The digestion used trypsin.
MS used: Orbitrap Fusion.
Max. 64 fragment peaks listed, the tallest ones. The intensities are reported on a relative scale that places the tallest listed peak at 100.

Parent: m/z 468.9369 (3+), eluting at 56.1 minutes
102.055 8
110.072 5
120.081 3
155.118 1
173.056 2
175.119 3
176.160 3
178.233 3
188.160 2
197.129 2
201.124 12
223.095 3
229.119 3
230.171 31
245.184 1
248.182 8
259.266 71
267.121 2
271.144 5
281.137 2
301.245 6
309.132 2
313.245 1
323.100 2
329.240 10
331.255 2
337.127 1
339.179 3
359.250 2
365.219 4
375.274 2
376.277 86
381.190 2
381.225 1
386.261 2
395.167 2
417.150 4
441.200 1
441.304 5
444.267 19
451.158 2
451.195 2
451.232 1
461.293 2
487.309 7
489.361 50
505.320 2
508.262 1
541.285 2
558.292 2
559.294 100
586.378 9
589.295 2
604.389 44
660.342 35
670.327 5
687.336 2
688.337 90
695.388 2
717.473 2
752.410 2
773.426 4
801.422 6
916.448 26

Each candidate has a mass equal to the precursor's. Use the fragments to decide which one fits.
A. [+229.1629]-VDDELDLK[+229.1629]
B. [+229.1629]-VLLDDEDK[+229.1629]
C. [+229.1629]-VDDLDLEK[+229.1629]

Best fit: A

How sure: very strong, 99%
Identified fragments: 376.277 y1 | 489.361 y2 | 245.184 y2 2+ | 604.389 y3 | 717.473 y4 | 329.240 b1 | 444.267 b2 | 559.294 b3 | 688.337 b4 | 801.422 b5 | 916.448 b6 | 359.250 y1-NH3 | 586.378 y3-H2O | 541.285 b3-H2O | 670.327 b4-H2O | 301.245 a1 | 660.342 a4 | 773.426 a5 | 201.124 int(LD-CO) | 229.119 int(LD) | 102.055 Imm-E | 230.171 cleaved tag